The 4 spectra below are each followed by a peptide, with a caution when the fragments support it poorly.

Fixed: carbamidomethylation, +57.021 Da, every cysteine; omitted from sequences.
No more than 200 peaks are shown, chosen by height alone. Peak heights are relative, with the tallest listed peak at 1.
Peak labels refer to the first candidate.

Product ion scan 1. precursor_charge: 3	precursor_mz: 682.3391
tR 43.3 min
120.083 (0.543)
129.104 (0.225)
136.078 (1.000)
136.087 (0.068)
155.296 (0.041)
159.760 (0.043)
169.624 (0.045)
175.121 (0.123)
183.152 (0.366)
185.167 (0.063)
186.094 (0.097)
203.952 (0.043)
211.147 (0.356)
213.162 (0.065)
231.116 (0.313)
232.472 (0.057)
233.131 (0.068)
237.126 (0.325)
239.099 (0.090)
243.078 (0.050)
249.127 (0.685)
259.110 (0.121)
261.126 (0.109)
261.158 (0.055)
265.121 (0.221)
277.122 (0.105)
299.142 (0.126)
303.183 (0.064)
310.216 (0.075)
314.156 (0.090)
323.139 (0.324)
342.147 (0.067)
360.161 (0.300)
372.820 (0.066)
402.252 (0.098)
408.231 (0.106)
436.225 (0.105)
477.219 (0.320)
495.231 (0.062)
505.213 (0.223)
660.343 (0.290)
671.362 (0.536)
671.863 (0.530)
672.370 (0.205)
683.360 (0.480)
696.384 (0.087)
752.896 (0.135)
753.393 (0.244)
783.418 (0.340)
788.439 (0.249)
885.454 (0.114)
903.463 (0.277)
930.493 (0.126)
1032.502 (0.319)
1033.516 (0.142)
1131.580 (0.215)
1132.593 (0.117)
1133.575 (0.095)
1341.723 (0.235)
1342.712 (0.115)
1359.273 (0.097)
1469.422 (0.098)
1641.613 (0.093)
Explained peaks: [(175.12, "y1 +R"), (303.18, "y2 +Q"), (402.25, "y3 +V"), (660.34, "y5 +EE"), (788.44, "y6 +K"), (903.46, "y7 +D"), (1032.50, "y8 +E"), (1131.58, "y9 +V"), (1341.72, "y11 +PL"), (671.36, "y11(2+)"), (752.90, "y12(2+) +Y"), (277.12, "b2 +Q(+0.98)F"), (885.45, "y7-H2O"), (259.11, "b2-H2O"), (360.16, "b3-H2O"), (249.13, "a2"), (183.15, "PL-CO internal"), (185.17, "LV-CO internal"), (211.15, "PL internal"), (213.16, "LV internal"), (233.13, "YP-CO internal"), (237.13, "TY-CO internal"), (261.13, "YP internal"), (265.12, "TY internal"), (310.22, "PLV internal"), (120.08, "imm(F)"), (136.08, "imm(Y)"), (671.86, "y11(2+) 13C"), (672.37, "y11(2+) 13C2"), (753.39, "y12(2+) 13C"), (1132.59, "y9 13C")]
Matches:
  Q(+0.98)FTYYPLVEDKEEVQR (0.99)
Intensity explained: 66%
Organism: Homo sapiens

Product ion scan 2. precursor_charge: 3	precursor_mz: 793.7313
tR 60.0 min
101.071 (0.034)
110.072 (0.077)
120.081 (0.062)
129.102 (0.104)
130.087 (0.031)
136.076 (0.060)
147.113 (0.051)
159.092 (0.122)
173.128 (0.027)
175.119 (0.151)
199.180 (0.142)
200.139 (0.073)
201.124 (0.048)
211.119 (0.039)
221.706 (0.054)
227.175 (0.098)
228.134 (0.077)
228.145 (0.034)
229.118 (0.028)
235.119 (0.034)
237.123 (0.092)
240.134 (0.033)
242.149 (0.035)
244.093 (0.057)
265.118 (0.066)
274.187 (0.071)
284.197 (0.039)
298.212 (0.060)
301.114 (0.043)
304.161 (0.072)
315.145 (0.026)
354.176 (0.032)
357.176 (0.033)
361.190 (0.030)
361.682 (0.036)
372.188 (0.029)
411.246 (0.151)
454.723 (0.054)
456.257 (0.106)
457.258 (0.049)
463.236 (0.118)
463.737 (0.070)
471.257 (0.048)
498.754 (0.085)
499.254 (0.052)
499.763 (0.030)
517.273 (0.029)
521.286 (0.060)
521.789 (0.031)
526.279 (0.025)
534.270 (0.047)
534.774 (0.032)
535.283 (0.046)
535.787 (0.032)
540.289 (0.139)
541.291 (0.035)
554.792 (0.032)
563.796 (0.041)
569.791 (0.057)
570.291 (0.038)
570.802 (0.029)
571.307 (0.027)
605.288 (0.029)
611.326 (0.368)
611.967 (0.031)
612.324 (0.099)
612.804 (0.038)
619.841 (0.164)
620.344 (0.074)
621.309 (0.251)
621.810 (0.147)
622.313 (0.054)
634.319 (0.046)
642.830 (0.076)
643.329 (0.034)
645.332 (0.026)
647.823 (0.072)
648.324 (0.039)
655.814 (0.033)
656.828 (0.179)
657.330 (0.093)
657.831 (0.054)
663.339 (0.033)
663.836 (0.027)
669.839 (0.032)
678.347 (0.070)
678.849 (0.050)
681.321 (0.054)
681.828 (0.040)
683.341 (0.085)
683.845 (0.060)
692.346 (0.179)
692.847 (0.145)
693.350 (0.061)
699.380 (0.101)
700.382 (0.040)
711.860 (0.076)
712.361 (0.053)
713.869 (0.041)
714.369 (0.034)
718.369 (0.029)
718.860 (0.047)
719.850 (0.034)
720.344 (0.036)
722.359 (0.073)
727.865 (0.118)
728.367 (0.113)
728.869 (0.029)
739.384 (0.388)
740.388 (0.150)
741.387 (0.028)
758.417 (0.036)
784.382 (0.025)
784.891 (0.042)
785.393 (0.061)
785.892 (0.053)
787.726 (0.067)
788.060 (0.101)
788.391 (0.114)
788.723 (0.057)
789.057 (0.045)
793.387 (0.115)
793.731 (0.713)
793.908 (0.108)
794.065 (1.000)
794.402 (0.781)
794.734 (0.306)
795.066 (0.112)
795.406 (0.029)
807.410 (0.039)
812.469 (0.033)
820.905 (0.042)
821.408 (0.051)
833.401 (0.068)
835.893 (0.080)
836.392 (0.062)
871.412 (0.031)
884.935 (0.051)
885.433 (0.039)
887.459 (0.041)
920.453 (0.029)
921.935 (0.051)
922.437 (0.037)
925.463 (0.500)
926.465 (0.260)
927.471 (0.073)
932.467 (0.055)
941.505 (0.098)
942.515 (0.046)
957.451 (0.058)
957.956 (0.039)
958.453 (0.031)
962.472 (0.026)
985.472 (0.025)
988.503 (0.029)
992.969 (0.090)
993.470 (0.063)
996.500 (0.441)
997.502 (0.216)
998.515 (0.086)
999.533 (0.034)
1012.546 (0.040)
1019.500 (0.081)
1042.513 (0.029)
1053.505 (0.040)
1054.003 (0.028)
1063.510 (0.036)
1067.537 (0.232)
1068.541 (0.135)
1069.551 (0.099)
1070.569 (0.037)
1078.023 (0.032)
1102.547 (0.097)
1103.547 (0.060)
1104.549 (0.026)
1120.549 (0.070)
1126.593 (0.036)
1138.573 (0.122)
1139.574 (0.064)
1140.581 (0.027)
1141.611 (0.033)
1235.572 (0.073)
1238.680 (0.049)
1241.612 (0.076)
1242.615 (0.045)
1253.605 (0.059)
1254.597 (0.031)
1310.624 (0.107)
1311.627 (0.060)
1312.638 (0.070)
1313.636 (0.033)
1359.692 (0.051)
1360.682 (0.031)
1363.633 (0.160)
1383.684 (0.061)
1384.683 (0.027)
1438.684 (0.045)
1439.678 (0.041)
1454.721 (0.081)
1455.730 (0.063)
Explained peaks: [(175.12, "y1 +R"), (274.19, "y2 +V"), (411.25, "y3 +H"), (540.29, "y4 +E"), (611.33, "y5 +A"), (739.38, "y6 +Q"), (925.46, "y7 +W"), (463.24, "y7(2+)"), (996.50, "y8 +A"), (498.75, "y8(2+)"), (1067.54, "y9 +A"), (534.27, "y9(2+)"), (1138.57, "y10 +A"), (569.79, "y10(2+)"), (1253.61, "y11 +D"), (1310.62, "y12 +G"), (655.81, "y12(2+)"), (1438.68, "y14 +GA"), (719.85, "y14(2+)"), (962.47, "y18(2+)"), (228.15, "b2 +AR"), (456.26, "b4 +LD"), (699.38, "b6 +KD"), (812.47, "b7 +L"), (941.51, "b8 +E"), (471.26, "b8(2+)"), (499.76, "b9(2+) +G"), (535.28, "b10(2+) +A"), (1126.59, "b11 +G"), (563.80, "b11(2+)"), (1241.61, "b12 +D"), (621.31, "b12(2+)"), (1312.64, "b13 +A"), (656.83, "b13(2+)"), (1383.68, "b14 +A"), (692.35, "b14(2+)"), (1454.72, "b15 +A"), (727.87, "b15(2+)"), (820.91, "b16(2+) +W"), (884.94, "b17(2+) +Q"), (920.45, "b18(2+) +A"), (1053.51, "b20(2+) +EH"), (722.36, "y6-NH3"), (361.19, "y6-H2O(2+)"), (361.68, "y6-NH3(2+)"), (454.72, "y7-NH3(2+)"), (211.12, "b2-NH3"), (526.28, "b10-H2O(2+)"), (554.79, "b11-H2O(2+)"), (647.82, "b13-H2O(2+)"), (683.34, "b14-H2O(2+)"), (718.86, "b15-H2O(2+)"), (787.73, "prec-H2O(3+)"), (793.73, "prec(3+)"), (201.12, "LD-CO internal"), (229.12, "LD internal"), (244.09, "AGD internal"), (301.11, "GAGD internal"), (315.15, "WQ internal"), (101.07, "imm(Q)"), (110.07, "imm(H)"), (159.09, "imm(W)"), (457.26, "b4 13C"), (463.74, "y7(2+) 13C"), (499.25, "y8(2+) 13C"), (534.77, "y9(2+) 13C"), (535.79, "b10(2+) 13C"), (541.29, "y4 13C"), (570.29, "y10(2+) 13C"), (612.32, "y5 13C"), (621.81, "b12(2+) 13C"), (622.31, "b12(2+) 13C2"), (648.32, "b13-H2O(2+) 13C"), (657.33, "b13(2+) 13C"), (657.83, "b13(2+) 13C2"), (683.85, "b14-H2O(2+) 13C"), (692.85, "b14(2+) 13C"), (693.35, "b14(2+) 13C2"), (700.38, "b6 13C"), (728.37, "b15(2+) 13C"), (728.87, "b15(2+) 13C2"), (740.39, "y6 13C"), (741.39, "y6 13C2"), (788.06, "prec-H2O(3+) 13C"), (788.39, "prec-H2O(3+) 13C2"), (788.72, "prec-H2O(3+) 13C3"), (794.07, "prec(3+) 13C"), (794.40, "prec(3+) 13C2"), (794.73, "prec(3+) 13C3"), (821.41, "b16(2+) 13C"), (885.43, "b17(2+) 13C"), (926.47, "y7 13C"), (927.47, "y7 13C2"), (942.52, "b8 13C"), (997.50, "y8 13C"), (1054.00, "b20(2+) 13C"), (1068.54, "y9 13C"), (1069.55, "y9 13C2"), (1139.57, "y10 13C"), (1140.58, "y10 13C2"), (1242.62, "b12 13C"), (1311.63, "y12 13C"), (1313.64, "b13 13C"), (1384.68, "b14 13C"), (1439.68, "y14 13C"), (1455.73, "b15 13C")]
Matches:
  ARLDKDLEGAGDAAAWQAEHVR (0.99)
Intensity explained: 70%
Organism: Homo sapiens

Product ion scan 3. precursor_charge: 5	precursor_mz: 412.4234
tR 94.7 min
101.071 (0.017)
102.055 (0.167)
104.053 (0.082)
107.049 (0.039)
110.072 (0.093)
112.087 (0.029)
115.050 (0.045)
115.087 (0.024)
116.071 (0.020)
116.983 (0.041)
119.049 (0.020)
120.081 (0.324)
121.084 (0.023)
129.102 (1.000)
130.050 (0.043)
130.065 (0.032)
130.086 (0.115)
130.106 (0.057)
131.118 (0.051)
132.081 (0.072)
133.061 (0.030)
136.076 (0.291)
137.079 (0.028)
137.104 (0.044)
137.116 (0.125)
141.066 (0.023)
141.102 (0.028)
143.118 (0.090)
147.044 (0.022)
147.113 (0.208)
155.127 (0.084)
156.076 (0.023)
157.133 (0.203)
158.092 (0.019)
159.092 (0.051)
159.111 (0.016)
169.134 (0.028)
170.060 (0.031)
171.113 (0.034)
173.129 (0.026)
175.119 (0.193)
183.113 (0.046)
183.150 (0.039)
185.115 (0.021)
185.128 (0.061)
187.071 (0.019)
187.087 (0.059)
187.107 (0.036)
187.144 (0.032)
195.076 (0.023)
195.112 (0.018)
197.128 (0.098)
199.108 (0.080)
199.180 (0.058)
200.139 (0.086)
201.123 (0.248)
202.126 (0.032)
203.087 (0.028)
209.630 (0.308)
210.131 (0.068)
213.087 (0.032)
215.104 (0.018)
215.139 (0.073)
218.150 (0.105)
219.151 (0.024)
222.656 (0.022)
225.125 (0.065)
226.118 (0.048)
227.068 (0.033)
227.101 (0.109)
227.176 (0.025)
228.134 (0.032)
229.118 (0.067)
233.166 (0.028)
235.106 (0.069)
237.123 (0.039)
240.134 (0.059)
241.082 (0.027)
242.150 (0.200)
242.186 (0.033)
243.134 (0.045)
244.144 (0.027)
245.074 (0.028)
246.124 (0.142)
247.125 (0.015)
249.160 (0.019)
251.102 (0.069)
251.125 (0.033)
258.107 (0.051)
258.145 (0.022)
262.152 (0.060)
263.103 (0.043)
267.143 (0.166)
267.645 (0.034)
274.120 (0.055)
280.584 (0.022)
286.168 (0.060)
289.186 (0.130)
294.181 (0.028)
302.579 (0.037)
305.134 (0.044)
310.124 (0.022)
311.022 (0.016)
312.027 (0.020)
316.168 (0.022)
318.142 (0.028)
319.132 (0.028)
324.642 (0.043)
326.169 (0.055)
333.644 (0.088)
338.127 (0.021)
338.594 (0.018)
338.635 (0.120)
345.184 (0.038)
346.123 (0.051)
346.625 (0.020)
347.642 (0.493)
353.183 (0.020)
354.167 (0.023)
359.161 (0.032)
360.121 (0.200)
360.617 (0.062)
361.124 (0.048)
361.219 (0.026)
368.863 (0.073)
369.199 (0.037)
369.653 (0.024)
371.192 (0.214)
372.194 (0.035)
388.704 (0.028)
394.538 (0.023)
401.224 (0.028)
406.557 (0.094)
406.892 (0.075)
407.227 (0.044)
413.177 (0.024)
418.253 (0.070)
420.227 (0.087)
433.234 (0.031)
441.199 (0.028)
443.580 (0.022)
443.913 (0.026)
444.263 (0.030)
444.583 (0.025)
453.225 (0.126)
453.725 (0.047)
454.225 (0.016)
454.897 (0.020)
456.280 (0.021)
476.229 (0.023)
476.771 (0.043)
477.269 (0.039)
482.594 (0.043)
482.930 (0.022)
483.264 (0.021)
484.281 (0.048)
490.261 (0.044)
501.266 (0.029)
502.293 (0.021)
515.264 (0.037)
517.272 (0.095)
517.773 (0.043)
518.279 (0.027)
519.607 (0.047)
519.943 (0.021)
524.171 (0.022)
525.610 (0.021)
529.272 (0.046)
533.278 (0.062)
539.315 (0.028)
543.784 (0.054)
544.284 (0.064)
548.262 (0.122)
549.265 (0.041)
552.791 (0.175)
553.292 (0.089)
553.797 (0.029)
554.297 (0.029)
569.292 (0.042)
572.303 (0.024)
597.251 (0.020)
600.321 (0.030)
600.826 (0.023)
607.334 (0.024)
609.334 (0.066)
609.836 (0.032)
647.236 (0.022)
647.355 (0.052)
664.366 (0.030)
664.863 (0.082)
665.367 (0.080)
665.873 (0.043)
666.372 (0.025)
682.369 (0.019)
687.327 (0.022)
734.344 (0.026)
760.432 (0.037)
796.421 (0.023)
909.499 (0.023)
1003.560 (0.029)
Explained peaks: [(175.12, "y1 +R"), (418.25, "y3 +SR"), (209.63, "y3(2+)"), (533.28, "y4 +N(+0.98)"), (267.14, "y4(2+)"), (388.70, "y6(2+) +KD"), (453.23, "y7(2+) +E"), (517.27, "y8(2+) +K"), (345.18, "y8(3+)"), (552.79, "y9(2+) +A"), (368.86, "y9(3+)"), (609.33, "y10(2+) +L"), (406.56, "y10(3+)"), (482.59, "y12(3+) +DL"), (525.61, "y13(3+) +E"), (242.15, "b2 +IQ"), (371.19, "b3 +E"), (484.28, "b4 +L"), (158.09, "y1-NH3"), (401.22, "y3-NH3"), (515.26, "y4-H2O"), (543.78, "y9-H2O(2+)"), (225.13, "b2-NH3"), (353.18, "b3-H2O"), (354.17, "b3-NH3"), (456.28, "a4"), (501.27, "KEKD internal"), (101.07, "imm(Q)"), (102.06, "imm(E)"), (112.09, "imm(R-NH3)"), (210.13, "y3(2+) 13C"), (267.65, "y4(2+) 13C"), (369.20, "y9(3+) 13C"), (372.19, "b3 13C"), (406.89, "y10(3+) 13C"), (407.23, "y10(3+) 13C2"), (453.73, "y7(2+) 13C"), (454.23, "y7(2+) 13C2"), (482.93, "y12(3+) 13C"), (483.26, "y12(3+) 13C2"), (517.77, "y8(2+) 13C"), (518.28, "y8(2+) 13C2"), (544.28, "y9-H2O(2+) 13C"), (553.29, "y9(2+) 13C"), (553.80, "y9(2+) 13C2"), (554.30, "y9(2+) 13C3"), (609.84, "y10(2+) 13C")]
Matches:
  IQELEDLLAKEKDN(+0.98)SRR (0.99)
Intensity explained: 26%
Organism: Homo sapiens

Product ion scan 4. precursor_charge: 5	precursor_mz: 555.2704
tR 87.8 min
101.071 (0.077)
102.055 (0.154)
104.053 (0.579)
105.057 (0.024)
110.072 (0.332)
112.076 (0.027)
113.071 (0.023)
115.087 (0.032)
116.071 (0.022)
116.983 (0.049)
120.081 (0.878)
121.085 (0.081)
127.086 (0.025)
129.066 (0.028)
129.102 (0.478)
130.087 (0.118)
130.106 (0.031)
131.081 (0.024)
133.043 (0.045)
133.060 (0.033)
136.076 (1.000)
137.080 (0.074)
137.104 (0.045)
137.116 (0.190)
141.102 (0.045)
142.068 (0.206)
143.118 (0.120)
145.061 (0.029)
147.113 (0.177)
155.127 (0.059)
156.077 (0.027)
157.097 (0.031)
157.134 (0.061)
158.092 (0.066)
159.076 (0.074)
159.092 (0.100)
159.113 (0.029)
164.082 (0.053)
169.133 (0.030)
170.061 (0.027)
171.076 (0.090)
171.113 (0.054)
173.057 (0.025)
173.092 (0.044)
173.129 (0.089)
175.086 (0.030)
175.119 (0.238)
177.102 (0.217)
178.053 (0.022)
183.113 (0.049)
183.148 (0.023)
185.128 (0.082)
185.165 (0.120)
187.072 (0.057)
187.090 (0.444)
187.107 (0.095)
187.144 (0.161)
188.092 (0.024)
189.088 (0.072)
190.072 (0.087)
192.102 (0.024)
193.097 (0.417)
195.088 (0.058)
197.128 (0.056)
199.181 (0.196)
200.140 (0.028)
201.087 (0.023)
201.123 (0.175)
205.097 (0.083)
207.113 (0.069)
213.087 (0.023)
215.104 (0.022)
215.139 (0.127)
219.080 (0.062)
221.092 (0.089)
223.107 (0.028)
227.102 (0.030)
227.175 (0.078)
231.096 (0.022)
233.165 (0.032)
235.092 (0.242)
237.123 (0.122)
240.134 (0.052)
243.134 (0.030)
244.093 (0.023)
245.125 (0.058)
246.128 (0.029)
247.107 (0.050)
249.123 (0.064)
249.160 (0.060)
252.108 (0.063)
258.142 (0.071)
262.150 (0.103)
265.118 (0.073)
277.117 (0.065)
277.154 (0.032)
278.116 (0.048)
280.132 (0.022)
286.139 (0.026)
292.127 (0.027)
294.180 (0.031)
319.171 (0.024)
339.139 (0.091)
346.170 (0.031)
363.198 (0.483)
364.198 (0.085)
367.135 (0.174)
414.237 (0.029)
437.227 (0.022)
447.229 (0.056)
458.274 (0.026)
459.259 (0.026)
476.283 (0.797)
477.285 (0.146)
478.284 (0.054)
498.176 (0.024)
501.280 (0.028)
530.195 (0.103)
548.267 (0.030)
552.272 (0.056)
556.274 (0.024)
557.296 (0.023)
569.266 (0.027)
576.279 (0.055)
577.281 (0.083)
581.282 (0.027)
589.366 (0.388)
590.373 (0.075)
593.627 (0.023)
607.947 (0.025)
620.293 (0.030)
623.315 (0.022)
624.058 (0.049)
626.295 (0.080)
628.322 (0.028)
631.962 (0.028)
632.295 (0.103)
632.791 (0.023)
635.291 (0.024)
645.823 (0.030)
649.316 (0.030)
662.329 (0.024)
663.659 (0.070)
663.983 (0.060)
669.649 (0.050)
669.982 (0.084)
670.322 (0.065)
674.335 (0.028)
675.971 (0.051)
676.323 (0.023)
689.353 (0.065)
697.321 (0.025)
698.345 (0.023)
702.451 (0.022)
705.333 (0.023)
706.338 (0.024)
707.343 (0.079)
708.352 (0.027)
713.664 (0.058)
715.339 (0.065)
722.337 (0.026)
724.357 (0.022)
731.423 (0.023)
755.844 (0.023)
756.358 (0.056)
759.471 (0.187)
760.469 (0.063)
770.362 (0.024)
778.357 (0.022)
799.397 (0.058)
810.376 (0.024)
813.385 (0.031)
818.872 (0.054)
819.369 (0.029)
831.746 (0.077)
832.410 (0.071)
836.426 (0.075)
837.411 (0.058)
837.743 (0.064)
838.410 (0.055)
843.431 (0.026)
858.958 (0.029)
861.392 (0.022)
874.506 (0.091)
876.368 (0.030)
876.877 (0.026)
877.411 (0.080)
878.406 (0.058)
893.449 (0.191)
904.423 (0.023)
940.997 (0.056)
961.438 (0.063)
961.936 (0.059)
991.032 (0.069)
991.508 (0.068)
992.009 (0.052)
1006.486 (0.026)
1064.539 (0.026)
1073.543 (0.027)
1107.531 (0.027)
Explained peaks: [(175.12, "y1 +R"), (262.15, "y2 +S"), (363.20, "y3 +T"), (476.28, "y4 +L"), (589.37, "y5 +I"), (702.45, "y6 +L"), (759.47, "y7 +G"), (874.51, "y8 +D"), (501.28, "y13(3+)"), (941.00, "y16(2+) +YSE"), (991.51, "y17(2+) +T"), (799.40, "y21(3+)"), (837.41, "y22(3+) +N"), (158.09, "y1-NH3"), (245.13, "y2-NH3"), (346.17, "y3-NH3"), (458.27, "y4-H2O"), (459.26, "y4-NH3"), (1064.54, "y18-NH3(2+)"), (235.09, "a2"), (252.11, "GGH internal"), (286.14, "DGL internal"), (414.24, "KDGL internal"), (102.06, "imm(E)"), (104.05, "imm(M)"), (110.07, "imm(H)"), (136.08, "imm(Y)"), (105.06, "imm(M) 13C"), (137.08, "imm(Y) 13C"), (364.20, "y3 13C"), (477.29, "y4 13C"), (478.28, "y4 13C2"), (590.37, "y5 13C"), (760.47, "y7 13C"), (837.74, "y22(3+) 13C"), (992.01, "y17(2+) 13C")]
Matches:
  MMNGGHYTYSEN(+0.98)RVEKDGLILTSR (0.50)
  MMN(+0.98)GGHYTYSENRVEKDGLILTSR (0.40)
  anything else (0.10)
Too few site-determining ions to place the modification firmly.
Organism: Homo sapiens

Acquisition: Biological source: Homo sapiens. Digestion of the proteins employed trypsin. Fragmentation | HCD.